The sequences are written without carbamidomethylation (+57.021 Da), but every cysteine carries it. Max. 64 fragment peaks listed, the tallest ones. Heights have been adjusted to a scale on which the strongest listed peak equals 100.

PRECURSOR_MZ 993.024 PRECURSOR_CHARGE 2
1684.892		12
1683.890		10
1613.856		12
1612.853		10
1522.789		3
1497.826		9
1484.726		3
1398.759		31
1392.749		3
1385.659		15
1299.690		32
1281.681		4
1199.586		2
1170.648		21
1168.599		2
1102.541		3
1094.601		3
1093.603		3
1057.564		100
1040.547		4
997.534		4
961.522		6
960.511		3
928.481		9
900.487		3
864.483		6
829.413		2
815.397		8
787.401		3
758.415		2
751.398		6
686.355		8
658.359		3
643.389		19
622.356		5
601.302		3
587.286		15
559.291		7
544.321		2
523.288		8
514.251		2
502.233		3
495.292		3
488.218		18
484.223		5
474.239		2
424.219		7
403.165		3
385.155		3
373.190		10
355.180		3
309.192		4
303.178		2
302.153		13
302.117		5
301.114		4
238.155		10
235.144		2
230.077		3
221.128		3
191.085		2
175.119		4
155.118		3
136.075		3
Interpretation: (+26)-M(ox)KADVVEIPTTDVQLGAR 0.85; or anything else 0.15
PTMs: an acetaldehyde adduct on the N-terminus and oxidation on M1
Intensity explained: 81%
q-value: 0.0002
Neutral mass: 1984.033 Da
Peak identities: y1 at 175.119; b2-64 at 238.155; b2 at 302.153; y3 at 303.178; b3-64 at 309.192; b3-18 at 355.180; b3 at 373.190; b4-64 at 424.219; b4 at 488.218; internal PTTDV at 514.251; b5-64 at 523.288; y5 at 544.321; a5 at 559.291; b5 at 587.286; b6-64 at 622.356; y6 at 643.389; a6 at 658.359; b6 at 686.355; b7-64 at 751.398; y7 at 758.415; a7 at 787.401; b7 at 815.397; b8-64 at 864.483; a8 at 900.487; b8 at 928.481; y9 at 960.511; y10-17 at 1040.547; y10 at 1057.564; y11 at 1170.648; y12-18 at 1281.681; y12 at 1299.690; y13 at 1398.759; y14 at 1497.826; y15 at 1612.853; y15 iso1 at 1613.856; y16 at 1683.890; y16 iso1 at 1684.892

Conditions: Sample species: Prevotella intermedia ATCC 25611 = DSM 20706. Experimental condition: strain: ATCC 25611. enzyme=trypsin. Data acquired on Orbitrap Fusion Lumos.